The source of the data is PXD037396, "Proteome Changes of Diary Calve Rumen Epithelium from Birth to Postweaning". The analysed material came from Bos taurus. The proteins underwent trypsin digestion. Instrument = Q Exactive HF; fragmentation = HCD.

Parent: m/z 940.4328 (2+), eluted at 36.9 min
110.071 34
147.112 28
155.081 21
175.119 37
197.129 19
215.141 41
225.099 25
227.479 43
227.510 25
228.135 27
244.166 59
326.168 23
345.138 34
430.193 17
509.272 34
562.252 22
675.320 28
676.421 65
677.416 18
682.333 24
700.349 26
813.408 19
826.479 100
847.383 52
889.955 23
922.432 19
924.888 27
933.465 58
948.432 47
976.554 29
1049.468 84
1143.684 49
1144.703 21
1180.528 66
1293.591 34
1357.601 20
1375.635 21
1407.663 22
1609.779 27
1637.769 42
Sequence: EITENLMTTGDLDQDGK
Assignment confidence: high, 99%
Mods: none
Theoretical neutral mass: 1878.8517 Da
Precursor mass error: -0.3 ppm
Intensity explained: 36%
Source protein: Lymphocyte cytosolic protein 1 (LCP1, A0A3Q1LSN0)
Location: 52-68
Protein's organism: Bos taurus
Neutral mass: 1878.851 Da
Fragment matches: 147.112 [y1] | 562.252 [y5] | 675.320 [y6] | 847.383 [y8] | 948.432 [y9] | 1049.468 [y10] | 1180.528 [y11] | 1293.591 [y12] | 1407.663 [y13] | 700.349 [b6] | 430.193 [y4-NH3] | 326.168 [b3-H2O] | 682.333 [b6-H2O] | 215.141 [a2]